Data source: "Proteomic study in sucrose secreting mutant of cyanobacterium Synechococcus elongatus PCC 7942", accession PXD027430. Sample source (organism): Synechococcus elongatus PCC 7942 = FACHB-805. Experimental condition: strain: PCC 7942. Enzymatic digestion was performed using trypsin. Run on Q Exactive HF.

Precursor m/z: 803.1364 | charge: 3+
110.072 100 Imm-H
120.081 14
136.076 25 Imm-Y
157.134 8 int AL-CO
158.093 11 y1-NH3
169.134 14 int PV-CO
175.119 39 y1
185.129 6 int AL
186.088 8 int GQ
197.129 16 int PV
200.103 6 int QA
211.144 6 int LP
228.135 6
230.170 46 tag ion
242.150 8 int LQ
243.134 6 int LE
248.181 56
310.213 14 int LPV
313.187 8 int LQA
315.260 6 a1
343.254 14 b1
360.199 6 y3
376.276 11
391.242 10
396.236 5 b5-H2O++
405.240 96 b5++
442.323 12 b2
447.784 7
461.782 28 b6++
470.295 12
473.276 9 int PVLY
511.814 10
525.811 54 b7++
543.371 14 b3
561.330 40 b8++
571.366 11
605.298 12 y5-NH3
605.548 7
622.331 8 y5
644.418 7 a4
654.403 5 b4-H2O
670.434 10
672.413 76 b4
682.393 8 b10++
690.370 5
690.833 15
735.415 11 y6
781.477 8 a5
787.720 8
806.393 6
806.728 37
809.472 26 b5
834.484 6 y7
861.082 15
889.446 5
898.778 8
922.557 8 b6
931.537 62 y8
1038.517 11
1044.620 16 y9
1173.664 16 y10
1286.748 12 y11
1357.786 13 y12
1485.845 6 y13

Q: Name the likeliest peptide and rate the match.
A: (+229.16)-LVTEHLQALELPVLYVGQR - 99%

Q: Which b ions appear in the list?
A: b1, b2, b3, b4, b5, b6, b7, b8 and b10.

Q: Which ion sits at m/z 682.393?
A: The peak at m/z 682.393 comes from b10++, that is, the first 10 residues (LVTEHLQALE), charge 2+.

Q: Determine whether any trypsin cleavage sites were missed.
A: None.

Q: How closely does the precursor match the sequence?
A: Calculation gives m/z 803.1352, hence an error of +1.5 ppm.